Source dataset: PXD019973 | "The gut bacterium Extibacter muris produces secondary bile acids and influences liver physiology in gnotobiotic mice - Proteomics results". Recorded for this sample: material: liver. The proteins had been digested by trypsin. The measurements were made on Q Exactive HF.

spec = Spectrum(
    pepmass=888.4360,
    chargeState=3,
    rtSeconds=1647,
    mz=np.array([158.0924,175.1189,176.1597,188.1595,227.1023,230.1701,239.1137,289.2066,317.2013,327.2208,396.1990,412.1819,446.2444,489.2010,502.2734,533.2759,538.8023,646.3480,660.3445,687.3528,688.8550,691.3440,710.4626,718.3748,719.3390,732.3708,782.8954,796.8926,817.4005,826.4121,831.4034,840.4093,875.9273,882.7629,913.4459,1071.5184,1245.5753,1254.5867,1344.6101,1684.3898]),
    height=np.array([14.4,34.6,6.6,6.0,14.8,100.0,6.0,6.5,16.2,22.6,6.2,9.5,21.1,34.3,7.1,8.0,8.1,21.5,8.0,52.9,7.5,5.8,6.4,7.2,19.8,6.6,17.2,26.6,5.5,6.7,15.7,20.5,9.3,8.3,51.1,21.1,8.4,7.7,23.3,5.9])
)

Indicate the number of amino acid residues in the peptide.
21 residues long.

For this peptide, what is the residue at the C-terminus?
Arginine [R].

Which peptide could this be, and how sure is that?
[TMT6plex]-SESGEK[TMT6plex]NEGSESAPEGQAQQR [confident, 99%]

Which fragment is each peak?
158.09 (y1-NH3); 175.12 (y1); 227.10 (internal-PE); 230.17 (tag ion); 289.21 (a1); 317.20 (b1); 412.18 (internal-PEGQ); 446.24 (b2); 502.27 (y4); 533.28 (b3); 538.80 (b6++); 660.34 (b8++); 687.35 (y6); 688.86 (b9++); 691.34 (a5); 719.34 (b5); 732.37 (b10++); 796.89 (b11++); 831.40 (b12-H2O++); 840.41 (b12++); 875.93 (b13++); 882.76 (precursor-NH3+++); 913.45 (y8); 1071.52 (y10); 1344.61 (y13)

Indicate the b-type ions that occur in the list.
b1, b2, b3, b5, b6, b8, b9, b10, b11, b12 and b13.

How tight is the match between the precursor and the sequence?
Calculated m/z 888.4352 implies an error of +1.0 ppm.

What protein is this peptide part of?
Y-box-binding protein 1 (Ybx1, P62960), residues 163 to 183.